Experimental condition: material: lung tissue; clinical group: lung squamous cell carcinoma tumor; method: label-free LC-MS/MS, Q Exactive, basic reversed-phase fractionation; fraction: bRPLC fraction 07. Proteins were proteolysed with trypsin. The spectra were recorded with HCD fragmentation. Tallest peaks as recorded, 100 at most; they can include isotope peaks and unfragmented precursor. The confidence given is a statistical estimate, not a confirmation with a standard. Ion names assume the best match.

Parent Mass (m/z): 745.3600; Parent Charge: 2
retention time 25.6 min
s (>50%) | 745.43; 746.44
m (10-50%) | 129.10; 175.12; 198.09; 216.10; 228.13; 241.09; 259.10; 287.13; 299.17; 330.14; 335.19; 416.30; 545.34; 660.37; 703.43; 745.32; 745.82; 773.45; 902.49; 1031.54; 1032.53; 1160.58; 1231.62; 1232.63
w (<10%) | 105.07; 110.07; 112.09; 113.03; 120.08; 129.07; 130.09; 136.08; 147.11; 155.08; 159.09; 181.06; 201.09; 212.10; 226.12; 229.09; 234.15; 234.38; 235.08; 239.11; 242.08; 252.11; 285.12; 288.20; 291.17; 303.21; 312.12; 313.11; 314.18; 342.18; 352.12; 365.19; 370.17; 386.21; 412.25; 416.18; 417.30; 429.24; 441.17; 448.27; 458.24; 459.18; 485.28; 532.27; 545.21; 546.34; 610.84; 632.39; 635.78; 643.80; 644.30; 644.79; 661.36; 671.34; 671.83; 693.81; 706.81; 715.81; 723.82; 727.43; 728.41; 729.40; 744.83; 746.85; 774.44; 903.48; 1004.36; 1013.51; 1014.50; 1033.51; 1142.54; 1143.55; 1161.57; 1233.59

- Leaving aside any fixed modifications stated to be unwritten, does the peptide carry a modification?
  Yes, carbamylation on the N-terminus.

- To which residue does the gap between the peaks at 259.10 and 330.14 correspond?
  Gap: 71.04 | Match: alanine (A) | Residue mass: 71.04

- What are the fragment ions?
  * 112.09 = immonium R-NH3
* 129.10 = y1-H2O+
* 130.09 = y1-NH3+
* 147.11 = y1+
* 201.09 = int AE
* 241.09 = b2-H2O+
* 242.08 = b2-NH3+
* 259.10 = b2+
* 303.21 = y2+
* 313.11 = b3-NH3+
* 330.14 = b3+
* 416.30 = y3+
* 417.30 = y3+ iso1
* 441.17 = b4-H2O+
* 459.18 = b4+
* 545.34 = y4+
* 546.34 = y4+ iso1
* 660.37 = y5+
* 671.34 = y11-H2O++
* 671.83 = y11-NH3++
* 773.45 = y6+
* 902.49 = y7+
* 1014.50 = y8-NH3+
* 1031.54 = y8+
* 1160.58 = y9+
* 1231.62 = y10+

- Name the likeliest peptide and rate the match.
    [+43.0058]-SQAEEEIDEIRK - 0.99

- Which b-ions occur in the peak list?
  b2, b3 and b4.

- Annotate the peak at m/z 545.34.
  The ion y4+ gives the peak at m/z 545.34; it corresponds to the last 4 residues (EIRK), charge 1+.